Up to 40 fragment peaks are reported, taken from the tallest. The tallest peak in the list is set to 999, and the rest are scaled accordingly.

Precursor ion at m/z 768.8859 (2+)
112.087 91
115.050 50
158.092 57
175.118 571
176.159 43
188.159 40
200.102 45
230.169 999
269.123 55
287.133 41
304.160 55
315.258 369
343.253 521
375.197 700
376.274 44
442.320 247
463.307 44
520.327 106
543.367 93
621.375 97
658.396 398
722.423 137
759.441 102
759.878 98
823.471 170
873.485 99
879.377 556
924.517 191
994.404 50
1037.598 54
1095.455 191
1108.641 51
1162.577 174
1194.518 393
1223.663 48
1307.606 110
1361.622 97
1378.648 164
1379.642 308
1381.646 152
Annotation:
175.12,y1
304.16,y2
375.20,y3
879.38,y8
994.40,y9
1095.46,y10
1194.52,y11
343.25,b1
442.32,b2
543.37,b3
658.40,b4
759.44,b5
873.49,b6
1162.58,b9
158.09,y1-NH3
287.13,y2-NH3
315.26,a1
759.88,precursor-H2O++
112.09,imm. R-NH3
230.17,tag ion
Shortlist: {"[TMT6plex]-IVTDTNSSDAER": "99%"}
Mods: a TMT 6/10/11-plex tag on the N-terminus
Calculated monoisotopic mass: 1535.7630 Da
Error: -3.8 ppm
Cleavages seen: 9 of 11
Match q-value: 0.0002
Observed mass: 1535.757 Da

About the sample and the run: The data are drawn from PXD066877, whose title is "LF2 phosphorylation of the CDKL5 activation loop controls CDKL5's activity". The analysed material came from Chlamydomonas reinhardtii. The study asks how the kinase CDKL5 (LF5) is activated by LF2 and how its loss changes cilia in Chlamydomonas. Purified flagella from wild type and lf5 mutant cells, along with CDKL5 mutant and rescued strains, were compared by TMT-labelled proteomics and phosphoproteomics. Each run holds a TMT mix of several strains. Experimental condition: method: TMT 6-plex, Q Exactive Plus. The protein sample was treated with trypsin for digestion. Fragmentation type: HCD.